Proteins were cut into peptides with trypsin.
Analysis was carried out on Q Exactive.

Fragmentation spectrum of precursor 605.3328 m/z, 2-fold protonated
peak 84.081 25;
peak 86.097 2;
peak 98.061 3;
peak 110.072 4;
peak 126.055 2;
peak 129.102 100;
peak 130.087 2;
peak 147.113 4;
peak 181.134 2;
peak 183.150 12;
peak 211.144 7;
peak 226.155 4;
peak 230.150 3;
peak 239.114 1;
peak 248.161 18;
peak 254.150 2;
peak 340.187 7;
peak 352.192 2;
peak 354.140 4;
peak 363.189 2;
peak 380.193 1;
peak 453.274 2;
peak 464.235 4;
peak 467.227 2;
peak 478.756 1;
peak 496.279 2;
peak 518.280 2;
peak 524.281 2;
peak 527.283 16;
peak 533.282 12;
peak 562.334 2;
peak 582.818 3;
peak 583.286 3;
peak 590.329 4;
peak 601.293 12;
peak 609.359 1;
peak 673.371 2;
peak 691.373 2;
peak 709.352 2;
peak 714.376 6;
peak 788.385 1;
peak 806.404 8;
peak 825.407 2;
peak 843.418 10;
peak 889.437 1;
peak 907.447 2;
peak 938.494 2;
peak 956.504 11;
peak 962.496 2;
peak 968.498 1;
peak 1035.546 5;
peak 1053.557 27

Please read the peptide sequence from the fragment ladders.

The precursor has m/z 605.3328 and charge 2+, which gives a neutral mass of 1208.651 Da.

From a start of water plus a proton (19.018), the y ions read from the C-terminal end:
y1 147.113: +128.095 = K
y2 248.161: +101.048 = T
y3 363.189: +115.028 = D
y4 464.235: +101.046 = T
y5 601.293: +137.058 = H
y6 714.376: +113.083 = L/I
y7 843.418: +129.042 = E
y8 956.504: +113.086 = L/I
y9 1053.557: +97.053 = P
Interval from the last y ion to the full peptide (MH+): 156.10 = V with the terminal +57.02

b-ion series, N-terminus onward, starting at 1.007 (a proton):
b2 254.150: +253.143 = a gap that could be P + R
b4 496.279: +242.129 = a gap that could be E + L/I, or K + N
b5 609.359: +113.080 = L/I
b ion 962.496: +353.137 = unidentified residues
Step from the final b ion to the whole peptide (MH+ - H2O): 229.15 = a gap that could be K + T

For the matched peptide, (+57.02)-VPLEIHTDTK, the calculated mass is 1208.640 Da. Telling L from I takes more than these masses.

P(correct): 0.90
Annotated peaks: 84.081 = imm(K-NH3); 86.097 = imm(L/I); 110.072 = imm(H); 129.102 = a1; 130.087 = y1-NH3; 147.113 = y1; 183.150 = PL-CO internal; 211.144 = PL internal; 226.155 = a2; 230.150 = y2-H2O; 239.114 = HT internal; 248.161 = y2; 254.150 = b2; 340.187 = PLE internal; 354.140 = HTD internal; 363.189 = y3; 380.193 = EIH internal; 453.274 = PLEI internal; 464.235 = y4; 467.227 = IHTD internal; 478.756 = y8 2+; 496.279 = b4; 518.280 = y9-H2O 2+; 527.283 = y9 2+; 583.286 = y5-H2O; 590.329 = PLEIH internal; 601.293 = y5; 609.359 = b5; 691.373 = PLEIHT internal; 714.376 = y6; 825.407 = y7-H2O; 843.418 = y7; 938.494 = y8-H2O; 956.504 = y8; 962.496 = b8; 1035.546 = y9-H2O; 1053.557 = y9